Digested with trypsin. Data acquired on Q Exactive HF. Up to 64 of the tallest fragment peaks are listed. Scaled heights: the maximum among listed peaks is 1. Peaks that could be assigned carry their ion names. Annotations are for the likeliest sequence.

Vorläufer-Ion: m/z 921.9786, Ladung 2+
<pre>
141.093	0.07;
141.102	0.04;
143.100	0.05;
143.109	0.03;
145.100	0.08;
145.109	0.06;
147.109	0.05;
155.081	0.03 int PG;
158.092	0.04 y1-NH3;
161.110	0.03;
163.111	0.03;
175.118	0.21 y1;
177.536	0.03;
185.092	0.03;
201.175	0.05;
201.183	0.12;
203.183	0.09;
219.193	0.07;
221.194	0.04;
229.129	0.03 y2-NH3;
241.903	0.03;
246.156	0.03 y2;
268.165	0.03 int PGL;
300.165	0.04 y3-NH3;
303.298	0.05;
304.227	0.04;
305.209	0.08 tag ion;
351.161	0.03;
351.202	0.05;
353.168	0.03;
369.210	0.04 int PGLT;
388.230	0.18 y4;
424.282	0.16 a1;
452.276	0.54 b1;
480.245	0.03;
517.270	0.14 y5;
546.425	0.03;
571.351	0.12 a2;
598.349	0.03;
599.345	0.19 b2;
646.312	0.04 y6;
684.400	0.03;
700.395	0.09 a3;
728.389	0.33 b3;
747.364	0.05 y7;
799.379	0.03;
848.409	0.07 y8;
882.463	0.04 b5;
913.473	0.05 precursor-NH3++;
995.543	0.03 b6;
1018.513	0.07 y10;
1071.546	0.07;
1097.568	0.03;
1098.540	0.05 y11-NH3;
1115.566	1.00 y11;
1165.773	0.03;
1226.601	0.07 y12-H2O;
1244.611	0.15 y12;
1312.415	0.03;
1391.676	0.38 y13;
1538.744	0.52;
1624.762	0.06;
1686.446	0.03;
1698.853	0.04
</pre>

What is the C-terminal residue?
Arginine, symbol R.

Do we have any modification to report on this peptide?
Yes, an iTRAQ 8-plex tag on the N-terminus.

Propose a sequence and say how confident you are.
(+304.21)-FFEPGLTTEEAAAR
How sure: 0.99
Lower-ranked matches: none found

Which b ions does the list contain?
b1, b2, b3, b5 and b6.

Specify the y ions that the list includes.
y1, y2, y4, y5, y6, y7, y8, y10, y11, y12 and y13.